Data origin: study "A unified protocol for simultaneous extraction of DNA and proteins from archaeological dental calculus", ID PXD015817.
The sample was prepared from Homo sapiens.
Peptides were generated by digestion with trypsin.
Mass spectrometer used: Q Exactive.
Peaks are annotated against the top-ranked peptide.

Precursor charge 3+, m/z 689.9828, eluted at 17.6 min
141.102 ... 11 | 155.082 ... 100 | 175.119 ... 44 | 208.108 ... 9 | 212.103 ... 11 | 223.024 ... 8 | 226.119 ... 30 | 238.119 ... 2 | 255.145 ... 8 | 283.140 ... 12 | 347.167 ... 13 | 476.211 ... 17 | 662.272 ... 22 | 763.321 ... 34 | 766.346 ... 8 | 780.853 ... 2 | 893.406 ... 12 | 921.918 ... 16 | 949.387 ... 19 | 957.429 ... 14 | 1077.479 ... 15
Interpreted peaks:
- 175.119: y1+
- 347.167: y3+
- 476.211: y4+
- 662.272: y6+
- 763.321: y7+
- 949.387: y9+
- 1077.479: y10+
- 893.406: y17++
- 921.918: y18++
- 957.429: y19++
- 155.082: b2+
- 226.119: b3+
- 283.140: b4+
- 208.108: b3-H2O+
- 255.145: a4+
Best match: GPAGPQ[Deamidated]GPRGDKGETGEQ[Deamidated]GDR
Est. probability: 0.65
Alternative assignments: none of these 0.35
Observed mass: 2066.927 Da